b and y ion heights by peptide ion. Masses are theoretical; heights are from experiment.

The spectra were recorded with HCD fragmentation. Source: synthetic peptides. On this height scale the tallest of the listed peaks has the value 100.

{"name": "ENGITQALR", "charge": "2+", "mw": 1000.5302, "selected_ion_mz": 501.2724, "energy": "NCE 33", "peaks": {"175.119": [20.1, "y1"], "244.093": [4.4, "b2"], "288.203": [6.5, "y2"], "294.677": [2.7, "y5++"], "301.114": [8.2, "b3"], "359.240": [16.0, "y3"], "487.299": [20.2, "y4"], "588.346": [100.0, "y5"], "643.305": [3.1, "b6"], "701.430": [8.0, "y6"], "758.452": [30.2, "y7"], "872.495": [2.6, "y8"]}}

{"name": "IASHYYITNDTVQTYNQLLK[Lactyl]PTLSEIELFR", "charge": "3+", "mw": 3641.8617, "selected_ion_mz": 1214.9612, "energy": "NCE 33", "peaks": {"175.119": [13.8, "y1"], "272.160": [3.0, "b3"], "322.187": [3.6, "y2"], "409.219": [4.0, "b4"], "435.271": [8.8, "y3"], "564.314": [5.3, "y4"], "572.283": [9.1, "b5"], "602.832": [1.9, "y10++"], "677.398": [6.8, "y5"], "735.346": [10.6, "b6"], "804.389": [2.1, "b14++"], "806.441": [2.3, "y6"], "848.430": [13.7, "b7"], "893.473": [10.0, "y7"], "1006.557": [5.4, "y8"], "1006.971": [2.5, "b17++"], "1063.513": [2.7, "b18++"], "1063.521": [2.7, "b9"], "1107.604": [5.4, "y9"], "1178.548": [5.8, "b10"], "1204.657": [100.0, "y10"], "1279.595": [3.5, "b11"], "1378.664": [7.2, "b12"], "1404.773": [23.6, "y11"], "1506.722": [3.6, "b13"], "1517.857": [13.2, "y12"], "1630.941": [6.0, "y13"]}}

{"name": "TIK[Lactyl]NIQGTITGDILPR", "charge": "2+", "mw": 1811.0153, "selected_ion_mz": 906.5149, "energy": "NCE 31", "peaks": {"175.119": [63.1, "y1"], "215.139": [67.1, "b2"], "272.172": [100.0, "y2"], "385.256": [22.7, "y3"], "415.255": [70.3, "b3"], "498.340": [34.0, "y4"], "529.298": [31.0, "b4"], "613.367": [6.5, "y5"], "642.370": [42.1, "y12++"], "642.382": [42.1, "b5"], "670.388": [20.6, "y6"], "699.391": [3.6, "y13++"], "771.436": [65.3, "y7"], "799.449": [7.7, "y14++"], "819.459": [1.7, "b15++"], "827.462": [1.9, "b7"], "884.520": [8.1, "y8"], "928.510": [5.1, "b8"], "985.568": [31.8, "y9"], "1042.589": [91.5, "y10"], "1142.642": [5.2, "b10"], "1170.648": [91.2, "y11"], "1283.732": [36.0, "y12"], "1397.775": [40.1, "y13"]}}

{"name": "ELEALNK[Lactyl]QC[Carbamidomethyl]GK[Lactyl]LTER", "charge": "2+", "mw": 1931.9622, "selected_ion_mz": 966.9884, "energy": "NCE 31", "peaks": {"175.119": [100.0, "y1"], "243.134": [41.1, "b2"], "304.162": [23.5, "y2"], "372.177": [22.2, "b3"], "405.209": [47.6, "y3"], "443.214": [39.0, "b4"], "518.293": [27.0, "y4"], "556.298": [15.4, "b5"], "689.343": [1.8, "y10++"], "718.409": [8.2, "y5"], "764.887": [2.6, "b12++"], "775.431": [28.6, "y6"], "845.925": [1.0, "y13++"], "870.457": [3.8, "b7"], "998.515": [1.1, "b8"]}}

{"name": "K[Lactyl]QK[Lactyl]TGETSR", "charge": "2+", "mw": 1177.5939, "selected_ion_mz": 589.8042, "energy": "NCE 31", "peaks": {"175.119": [13.4, "y1"], "262.151": [9.2, "y2"], "329.182": [47.2, "b2"], "363.199": [11.4, "y3"], "425.717": [2.4, "y7++"], "489.746": [4.8, "y8++"], "492.241": [4.2, "y4"], "529.298": [21.6, "b3"], "549.263": [30.7, "y5"], "630.346": [1.7, "b4"], "650.310": [61.9, "y6"], "687.367": [0.2, "b5"], "816.410": [0.8, "b6"], "850.427": [100.0, "y7"], "917.457": [0.3, "b7"], "978.485": [21.0, "y8"], "1004.490": [0.5, "b8"]}}

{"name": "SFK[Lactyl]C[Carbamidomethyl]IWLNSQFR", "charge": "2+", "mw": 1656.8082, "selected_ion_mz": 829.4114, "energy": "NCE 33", "peaks": {"175.119": [38.6, "y1"], "322.187": [11.5, "y2"], "435.224": [27.9, "b3"], "450.246": [100.0, "y3"], "537.278": [10.8, "y4"], "651.321": [24.7, "y5"], "708.339": [24.7, "b5"], "764.405": [30.4, "y6"], "950.484": [66.2, "y7"], "1007.502": [66.2, "b7"], "1063.568": [29.8, "y8"], "1223.599": [5.4, "y9"]}}

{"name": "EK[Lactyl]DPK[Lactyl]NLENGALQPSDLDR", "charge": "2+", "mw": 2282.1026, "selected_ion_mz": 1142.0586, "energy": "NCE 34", "peaks": {"175.119": [29.3, "y1"], "290.146": [6.6, "y2"], "330.166": [4.2, "b2"], "403.230": [26.5, "y3"], "445.193": [6.5, "b3"], "518.257": [6.7, "y4"], "702.342": [100.0, "y6"], "830.400": [12.6, "y7"], "943.484": [17.7, "y8"], "969.489": [4.9, "b7"], "1014.521": [8.7, "y9"], "1071.543": [22.0, "y10"], "1185.586": [22.2, "y11"], "1314.628": [22.4, "y12"], "1427.713": [17.3, "y13"], "1541.755": [21.5, "y14"], "1838.924": [9.6, "y16"]}}

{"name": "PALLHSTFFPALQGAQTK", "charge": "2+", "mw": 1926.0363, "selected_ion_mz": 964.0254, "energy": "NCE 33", "peaks": {"147.113": [11.4, "y1"], "169.097": [67.0, "b2"], "248.160": [18.2, "y2"], "282.181": [100.0, "b3"], "376.219": [12.8, "y3"], "395.265": [27.1, "b4"], "447.256": [8.9, "y4"], "504.278": [46.3, "y5"], "532.324": [46.8, "b5"], "591.819": [7.3, "b11++"], "619.356": [14.8, "b6"], "632.336": [22.5, "y6"], "648.361": [3.6, "b12++"], "720.404": [9.1, "b7"], "740.901": [5.8, "b14++"], "745.420": [18.9, "y7"], "766.896": [19.2, "y14++"], "816.457": [5.8, "y8"], "823.438": [4.1, "y15++"], "867.472": [26.5, "b8"], "879.981": [4.4, "y16++"], "913.510": [99.6, "y9"], "1014.541": [46.6, "b9"], "1060.579": [39.0, "y10"], "1182.631": [10.2, "b11"], "1207.647": [28.5, "y11"], "1295.715": [14.7, "b12"], "1308.695": [36.4, "y12"], "1395.727": [76.3, "y13"], "1423.773": [6.6, "b13"], "1532.786": [39.4, "y14"], "1551.832": [4.2, "b15"], "1645.870": [6.2, "y15"]}}

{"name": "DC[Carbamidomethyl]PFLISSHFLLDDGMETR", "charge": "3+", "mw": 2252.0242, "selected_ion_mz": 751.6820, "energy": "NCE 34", "peaks": {"175.119": [100.0, "y1"], "276.065": [36.2, "b2"], "276.167": [24.5, "y2"], "405.209": [8.0, "y3"], "536.250": [8.9, "y4"], "593.271": [66.2, "y5"], "667.314": [14.1, "y11++"], "708.298": [35.7, "y6"], "746.354": [8.3, "b6"], "754.346": [16.5, "y13++"], "810.888": [20.7, "y14++"], "823.325": [34.8, "y7"], "867.430": [35.1, "y15++"], "936.409": [39.1, "y8"], "940.964": [17.5, "y16++"], "989.491": [42.1, "y17++"], "1049.493": [38.6, "y9"], "1196.562": [47.9, "y10"], "1333.620": [20.2, "y11"], "1420.653": [16.0, "y12"], "1507.685": [42.6, "y13"], "1620.769": [12.3, "y14"]}}

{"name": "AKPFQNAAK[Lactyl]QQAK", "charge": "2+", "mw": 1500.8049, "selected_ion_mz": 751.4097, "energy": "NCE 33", "peaks": {"147.113": [9.7, "y1"], "200.139": [20.1, "b2"], "218.150": [21.1, "y2"], "346.208": [10.2, "y3"], "474.267": [14.3, "y4"], "651.844": [100.0, "y11++"], "674.383": [20.4, "y5"], "715.891": [24.6, "y12++"], "745.420": [36.5, "y6"], "816.457": [21.6, "y7"], "930.500": [39.7, "y8"], "1058.559": [37.1, "y9"], "1205.627": [21.7, "y10"], "1302.680": [61.0, "y11"]}}

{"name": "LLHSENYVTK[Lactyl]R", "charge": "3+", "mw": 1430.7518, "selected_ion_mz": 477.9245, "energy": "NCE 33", "peaks": {"175.119": [14.2, "y1"], "227.175": [0.8, "b2"], "238.645": [2.9, "y3++"], "288.179": [0.9, "y4++"], "290.658": [0.4, "b5++"], "347.680": [1.6, "b6++"], "364.234": [8.5, "b3"], "375.235": [8.9, "y2"], "429.211": [0.8, "b7++"], "451.266": [2.3, "b4"], "476.283": [100.0, "y3"], "575.351": [31.6, "y4"], "580.309": [3.9, "b5"], "603.299": [0.4, "y9++"], "694.352": [21.4, "b6"], "738.414": [3.8, "y5"], "852.457": [0.5, "y6"], "857.415": [15.8, "b7"], "1068.532": [0.9, "y8"]}}